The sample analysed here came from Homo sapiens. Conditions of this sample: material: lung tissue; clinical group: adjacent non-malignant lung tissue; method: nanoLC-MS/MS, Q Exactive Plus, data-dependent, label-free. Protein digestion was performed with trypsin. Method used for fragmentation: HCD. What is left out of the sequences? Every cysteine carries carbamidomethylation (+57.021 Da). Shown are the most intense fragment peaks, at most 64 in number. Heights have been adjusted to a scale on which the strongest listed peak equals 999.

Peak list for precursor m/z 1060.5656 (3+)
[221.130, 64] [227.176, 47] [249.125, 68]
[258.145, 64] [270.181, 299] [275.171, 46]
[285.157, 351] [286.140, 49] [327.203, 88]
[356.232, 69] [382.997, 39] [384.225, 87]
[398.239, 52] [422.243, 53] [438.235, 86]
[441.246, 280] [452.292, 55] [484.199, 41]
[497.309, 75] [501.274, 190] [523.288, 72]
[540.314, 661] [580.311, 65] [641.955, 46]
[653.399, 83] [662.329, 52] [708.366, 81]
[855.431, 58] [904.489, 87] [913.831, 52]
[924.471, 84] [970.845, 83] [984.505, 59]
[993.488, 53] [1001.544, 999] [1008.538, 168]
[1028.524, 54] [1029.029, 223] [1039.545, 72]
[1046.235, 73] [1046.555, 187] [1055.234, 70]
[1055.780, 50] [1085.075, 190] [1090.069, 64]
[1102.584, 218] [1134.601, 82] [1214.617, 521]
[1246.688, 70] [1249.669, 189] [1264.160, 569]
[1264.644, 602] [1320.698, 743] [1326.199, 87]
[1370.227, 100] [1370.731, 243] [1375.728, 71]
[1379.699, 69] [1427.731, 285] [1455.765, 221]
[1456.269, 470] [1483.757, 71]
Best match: (+43.01)-LLGNVLVCVLAHHFGKEFTPPVQAAYQK - confident, 99%
Mods: carbamylation on the N-terminus; Molecular formula: C147H227N39O38S; Precursor error: -0.0 ppm; Matched intensity: 76%; Backbone bonds with an ion: 19 of 27; Species: Homo sapiens; Order not shown by the fragments: A11-H12, H13-E17, P21-V22, Q27-K28
Fragment assignments: y2 (275.171), y3 (438.235), y5 (580.311), y6 (708.366), y8 (904.489), y9 (1001.544), y9 2+ (501.274), y10 (1102.584), y11 (1249.669), y16 2+ (924.471), y18 2+ (1028.524), y19 2+ (1085.075), y20 2+ (1134.601), y21 2+ (1214.617), y22 2+ (1264.160), y23 2+ (1320.698), y24 2+ (1370.227), y26 2+ (1455.765), y26 3+ (970.845), y27 3+ (1008.538), b2 (270.181), b3 (327.203), b4 (441.246), b5 (540.314), b6 (653.399), b18 2+ (1039.545), b19 2+ (1090.069), y2-NH3 (258.145), y9-NH3 (984.505), b5-NH3 (523.288), FT-CO internal (221.130), FT internal (249.125), LGN internal (285.157), LGNV internal (384.225), PPVQ internal (422.243), y24 2+ isotope (1370.731), y26 2+ isotope (1456.269)